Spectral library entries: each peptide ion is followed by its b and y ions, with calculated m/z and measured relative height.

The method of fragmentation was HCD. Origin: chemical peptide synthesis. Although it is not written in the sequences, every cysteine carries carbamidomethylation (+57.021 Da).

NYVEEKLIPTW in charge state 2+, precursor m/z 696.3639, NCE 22
403.198 (I=100) = y3
989.530 (I=68) = b8
278.114 (I=24) = b2
1114.614 (I=22) = y9
1015.546 (I=19) = y8
377.182 (I=17) = b3
205.097 (I=13) = y1
876.446 (I=10) = b7
306.145 (I=6) = y2
1187.631 (I=6) = b10
886.503 (I=5) = y7
516.282 (I=4) = y4
506.225 (I=3) = b4
594.319 (I=3) = b10++
635.267 (I=3) = b5
757.461 (I=2) = y6
763.362 (I=2) = b6
543.795 (I=1) = b9++
1086.583 (I=1) = b9

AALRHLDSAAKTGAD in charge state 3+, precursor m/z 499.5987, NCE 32
389.222 (I=100) = b7++
549.326 (I=92) = b5
720.352 (I=43) = y8
562.283 (I=38) = y6
134.045 (I=36) = y1
677.857 (I=36) = y13++
432.738 (I=32) = b8++
491.246 (I=32) = y5
275.166 (I=29) = b5++
835.379 (I=27) = y9
633.320 (I=22) = y7
143.081 (I=21) = b2
713.376 (I=21) = y14++
331.708 (I=19) = b6++
412.267 (I=19) = b4
468.257 (I=16) = b9++
621.315 (I=14) = y12++
777.437 (I=14) = b7
503.775 (I=13) = b10++
205.082 (I=11) = y2
1006.543 (I=11) = b10
646.857 (I=10) = b13++
864.469 (I=10) = b8
363.151 (I=8) = y4
618.346 (I=6) = b12++
935.506 (I=6) = b9

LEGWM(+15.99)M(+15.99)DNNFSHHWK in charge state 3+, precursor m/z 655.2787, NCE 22
861.351 (I=100) = y13++
243.134 (I=22) = b2
925.872 (I=18) = y14++
739.801 (I=16) = y11++
832.840 (I=6) = y12++
666.283 (I=5) = y10++
300.155 (I=3) = b3
535.252 (I=3) = y8++
694.342 (I=3) = y5
333.192 (I=2) = y2
470.251 (I=2) = y3
816.322 (I=2) = b13++
841.410 (I=1) = y6
895.332 (I=1) = b7
909.362 (I=1) = b14++

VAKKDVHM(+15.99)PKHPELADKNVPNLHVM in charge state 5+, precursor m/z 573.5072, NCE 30
710.365 (I=100) = y6
526.277 (I=35) = y14+++
355.686 (I=33) = y6++
462.242 (I=28) = y8++
542.330 (I=24) = b5
150.058 (I=23) = y1
647.684 (I=22) = b17+++
463.250 (I=18) = b8++
249.127 (I=15) = y2
644.353 (I=15) = b11++
685.698 (I=15) = b18+++
826.781 (I=14) = b22+++
386.186 (I=13) = y3
389.732 (I=13) = b7++
604.986 (I=13) = b16+++
171.113 (I=12) = b2
499.270 (I=12) = y4
675.864 (I=12) = y12++
505.270 (I=9) = b13+++
575.824 (I=8) = b10++
647.012 (I=7) = y17+++
718.721 (I=7) = b19+++
542.964 (I=6) = b14+++
906.975 (I=6) = b16++
619.322 (I=5) = y11++
778.457 (I=5) = b7
788.911 (I=5) = y14++
809.434 (I=5) = y7
566.643 (I=4) = b15+++
692.880 (I=4) = b12++
696.024 (I=4) = y18+++
789.086 (I=4) = b21+++
849.461 (I=4) = b15++
925.492 (I=4) = b8
405.221 (I=3) = y7++
427.303 (I=3) = b4
614.661 (I=3) = y16+++
740.385 (I=3) = y13++
923.477 (I=3) = y8
971.022 (I=3) = b17++
299.208 (I=2) = b3
1150.640 (I=2) = b10
143.106 (I=1) = b4+++

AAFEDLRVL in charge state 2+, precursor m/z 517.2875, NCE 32
615.382 (I=100) = y5
744.425 (I=91) = y6
500.355 (I=71) = y4
891.493 (I=64) = y7
143.081 (I=16) = b2
132.102 (I=13) = y1
387.271 (I=13) = y3
446.250 (I=9) = y7++
290.150 (I=8) = b3
803.405 (I=7) = b7
962.531 (I=7) = y8
231.170 (I=3) = y2
902.473 (I=3) = b8
419.193 (I=1) = b4

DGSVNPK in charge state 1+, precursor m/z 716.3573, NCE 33
244.166 (I=100) = y2
358.208 (I=42) = y3
260.088 (I=26) = b3
601.330 (I=15) = y6
147.113 (I=14) = y1
359.156 (I=9) = b4
473.199 (I=9) = b5
457.277 (I=4) = y4
544.309 (I=4) = y5
173.056 (I=3) = b2

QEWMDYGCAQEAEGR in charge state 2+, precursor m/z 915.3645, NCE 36
977.411 (I=100) = y9
1140.474 (I=87) = y10
1255.501 (I=61) = y11
232.140 (I=51) = y2
258.108 (I=50) = b2
432.220 (I=35) = y4
760.358 (I=31) = y7
1386.541 (I=30) = y12
444.188 (I=26) = b3
920.389 (I=25) = y8
561.263 (I=18) = y5
689.321 (I=18) = y6
175.119 (I=15) = y1
361.183 (I=15) = y3
1572.621 (I=9) = y13

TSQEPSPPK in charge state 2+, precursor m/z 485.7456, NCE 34
341.218 (I=100) = y3
525.303 (I=60) = y5
782.404 (I=25) = y7
654.346 (I=24) = y6
244.166 (I=18) = y2
189.087 (I=17) = b2
869.436 (I=15) = y8
428.250 (I=12) = y4
263.155 (I=9) = y5++
147.113 (I=7) = y1
446.188 (I=6) = b4
317.146 (I=4) = b3
391.706 (I=2) = y7++
435.222 (I=2) = y8++

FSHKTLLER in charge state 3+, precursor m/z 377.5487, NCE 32
631.377 (I=100) = y5
417.246 (I=93) = y3
759.472 (I=87) = y6
175.119 (I=83) = y1
304.162 (I=50) = y2
530.330 (I=47) = y4
448.769 (I=33) = y7++
492.285 (I=21) = y8++
235.108 (I=8) = b2
372.167 (I=8) = b3
500.262 (I=7) = b4
601.309 (I=6) = b5
301.158 (I=3) = b5++
209.126 (I=2) = y3++
265.668 (I=2) = y4++
357.700 (I=2) = b6++

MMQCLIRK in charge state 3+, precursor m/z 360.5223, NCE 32
689.413 (I=100) = y5
416.298 (I=57) = y3
529.382 (I=49) = y4
303.214 (I=47) = y2
147.113 (I=29) = y1
817.471 (I=28) = y6
345.210 (I=12) = y5++
474.760 (I=10) = y7++
409.239 (I=7) = y6++
391.147 (I=4) = b3
263.088 (I=3) = b2
265.195 (I=3) = y4++
208.653 (I=2) = y3++

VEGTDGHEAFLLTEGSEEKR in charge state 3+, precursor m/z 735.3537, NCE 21
988.471 (I=100) = y18++
229.118 (I=44) = b2
705.353 (I=28) = y6
303.214 (I=22) = y2
851.923 (I=19) = y15++
909.437 (I=19) = y16++
935.443 (I=19) = y8
834.395 (I=17) = y7
468.225 (I=14) = y8++
951.424 (I=11) = b18++
1052.993 (I=11) = y19++
1156.527 (I=11) = b11
524.767 (I=8) = y9++
578.767 (I=8) = b11++
635.309 (I=8) = b12++
685.833 (I=8) = b13++
754.883 (I=8) = y13++
823.413 (I=8) = y14++
959.961 (I=8) = y17++
175.119 (I=6) = y1
286.140 (I=6) = b3
353.180 (I=6) = y6++
417.701 (I=6) = y7++
502.214 (I=6) = b5
648.331 (I=6) = y5
1043.443 (I=6) = b10
1048.527 (I=6) = y9
1269.611 (I=6) = b12

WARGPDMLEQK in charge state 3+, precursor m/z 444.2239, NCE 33
572.793 (I=100) = y10++
147.113 (I=52) = y1
683.326 (I=42) = b6
275.171 (I=39) = y2
517.298 (I=33) = y4
404.214 (I=20) = y3
648.339 (I=19) = y5
814.366 (I=18) = b7
537.274 (I=11) = y9++
259.153 (I=10) = y4++
528.750 (I=6) = b9++
342.167 (I=5) = b6++
763.365 (I=5) = y6
407.687 (I=4) = b7++
471.246 (I=4) = b4
917.440 (I=4) = y8
927.451 (I=4) = b8
414.225 (I=3) = b3
284.653 (I=2) = b5++
464.229 (I=2) = b8++
568.299 (I=2) = b5
1056.493 (I=2) = b9
592.779 (I=1) = b10++